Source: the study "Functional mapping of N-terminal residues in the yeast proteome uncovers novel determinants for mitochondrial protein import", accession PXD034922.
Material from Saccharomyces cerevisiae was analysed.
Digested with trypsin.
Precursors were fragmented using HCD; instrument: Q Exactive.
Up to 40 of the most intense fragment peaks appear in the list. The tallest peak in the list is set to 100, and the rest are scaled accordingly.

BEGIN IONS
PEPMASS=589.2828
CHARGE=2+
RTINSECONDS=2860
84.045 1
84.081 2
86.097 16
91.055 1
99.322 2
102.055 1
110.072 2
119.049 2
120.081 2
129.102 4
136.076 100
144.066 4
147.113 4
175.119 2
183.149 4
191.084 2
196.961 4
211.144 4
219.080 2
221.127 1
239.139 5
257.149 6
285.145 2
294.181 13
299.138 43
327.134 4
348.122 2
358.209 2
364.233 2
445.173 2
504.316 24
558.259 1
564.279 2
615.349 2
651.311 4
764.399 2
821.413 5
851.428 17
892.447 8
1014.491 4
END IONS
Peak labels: 147.113: y1+, 294.181: y2+, 504.316: y4+, 764.399: y6+, 851.428: y7+, 1014.491: y8+, 327.134: b2+, 129.102: y1-H2O+, 615.349: y5-H2O+, 299.138: a2+, 183.149: int PI-CO, 191.084: int SM-CO, 211.144: int PI, 219.080: int SM, 348.122: int SME, 358.209: int PIF, 445.173: int SMEP, 84.045: imm E-H2O, 84.081: imm K-NH3, 86.097: imm L/I, 102.055: imm E, 120.081: imm F, 136.076: imm Y
What it could be:
1) YYSMEPIFK	0.99
Modifications: none | Monoisotopic mass: 1176.5525 Da | Precursor error: -1.3 ppm | Backbone bonds with an ion: 6 of 8 | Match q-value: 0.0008 | Source protein: Protein SLF1 (SLF1, Q12034) | Organism: Saccharomyces cerevisiae | Termini: one end was not made by the enzyme